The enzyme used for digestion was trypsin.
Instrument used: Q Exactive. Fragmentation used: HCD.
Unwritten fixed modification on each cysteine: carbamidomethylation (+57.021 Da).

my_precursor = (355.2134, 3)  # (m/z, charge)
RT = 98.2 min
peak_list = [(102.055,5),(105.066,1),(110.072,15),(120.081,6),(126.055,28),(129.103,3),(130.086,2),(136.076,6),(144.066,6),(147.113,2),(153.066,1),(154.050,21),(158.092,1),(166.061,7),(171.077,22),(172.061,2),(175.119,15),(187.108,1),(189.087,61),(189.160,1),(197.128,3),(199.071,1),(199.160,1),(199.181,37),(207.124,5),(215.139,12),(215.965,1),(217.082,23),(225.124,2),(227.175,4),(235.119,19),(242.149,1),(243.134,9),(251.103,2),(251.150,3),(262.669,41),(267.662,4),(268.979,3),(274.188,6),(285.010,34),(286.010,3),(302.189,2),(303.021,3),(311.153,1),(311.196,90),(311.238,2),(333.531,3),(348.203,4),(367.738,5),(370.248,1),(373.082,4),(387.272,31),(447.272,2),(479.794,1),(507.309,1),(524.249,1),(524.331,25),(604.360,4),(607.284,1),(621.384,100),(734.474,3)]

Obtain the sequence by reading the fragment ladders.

The 3+ precursor at m/z 355.2134 corresponds to a neutral mass of 1062.618 Da.

y ladder from the C-terminus, baseline water + proton = 19.018:
y1 175.119: +156.101 = R
y2 274.188: +99.069 = V
y3 387.272: +113.084 = L/I
y4 524.331: +137.059 = H
y5 621.384: +97.053 = P
y6 734.474: +113.090 = L/I
From the last y ion up to MH+: 329.15 = a gap, not read here

Partial sequence: <gap 329.15>LPHLVR. L is written for L/I.

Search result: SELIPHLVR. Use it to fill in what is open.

SEL weighs 329.159, for the gap of 329.15.
Peptide mass: 1062.619 Da (calculated).

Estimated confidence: 0.99
Peak identities:
immonium E: 102.06
immonium H: 110.07
y1-17: 158.09
y1: 175.12
a2: 189.09
b2-18: 199.07
internal LI-28: 199.18
internal PH-28: 207.12
internal EL-28: 215.14
b2: 217.08
internal EL-18: 225.12
internal LI: 227.18
internal PH: 235.12
internal EL: 243.13
internal HL: 251.15
y4^2+: 262.67
y2: 274.19
y5^2+: 311.20
internal IPH: 348.20
y6^2+: 367.74
y3-17: 370.25
y3: 387.27
internal PHLV: 447.27
y8-18^2+: 479.79
y4-17: 507.31
y4: 524.33
y5-17: 604.36
y5: 621.38
y6: 734.47